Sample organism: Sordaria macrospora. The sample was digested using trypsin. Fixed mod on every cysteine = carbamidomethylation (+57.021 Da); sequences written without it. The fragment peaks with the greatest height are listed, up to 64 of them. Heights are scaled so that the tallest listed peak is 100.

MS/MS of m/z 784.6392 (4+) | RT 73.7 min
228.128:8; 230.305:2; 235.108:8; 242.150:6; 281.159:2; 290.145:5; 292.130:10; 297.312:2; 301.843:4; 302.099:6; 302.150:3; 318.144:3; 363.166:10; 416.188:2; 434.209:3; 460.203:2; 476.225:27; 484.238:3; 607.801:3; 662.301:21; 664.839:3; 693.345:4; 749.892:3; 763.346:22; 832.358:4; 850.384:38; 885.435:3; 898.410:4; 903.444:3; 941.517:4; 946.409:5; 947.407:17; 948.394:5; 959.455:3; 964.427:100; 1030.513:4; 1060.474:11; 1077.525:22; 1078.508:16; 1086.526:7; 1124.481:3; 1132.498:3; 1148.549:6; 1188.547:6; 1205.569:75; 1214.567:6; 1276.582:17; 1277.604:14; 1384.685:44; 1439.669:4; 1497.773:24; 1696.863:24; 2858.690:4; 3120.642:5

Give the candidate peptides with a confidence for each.
  STKPTHDGYVQLGIAQYAGALNSTWWDR [confident]

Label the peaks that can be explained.
290.145 (y2) | 476.225 (y3) | 662.301 (y4) | 763.346 (y5) | 850.384 (y6) | 964.427 (y7) | 1148.549 (y9) | 1205.569 (y10) | 1439.669 (y12) | 1086.526 (b10) | 1384.685 (b13) | 1497.773 (b14) | 1696.863 (b16) | 946.409 (y7-H2O) | 947.407 (y7-NH3) | 1060.474 (y8-NH3) | 1188.547 (y10-NH3) | 235.108 (internal-YA) | 242.150 (internal-QL) | 292.130 (internal-QY) | 363.166 (internal-AQY)

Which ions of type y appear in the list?
y2, y3, y4, y5, y6, y7, y9, y10 and y12.

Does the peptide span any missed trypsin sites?
Missed cleavages: none.

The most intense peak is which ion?
What appears at m/z 964.427 is y7, namely the last 7 residues (NSTWWDR), charge 1+.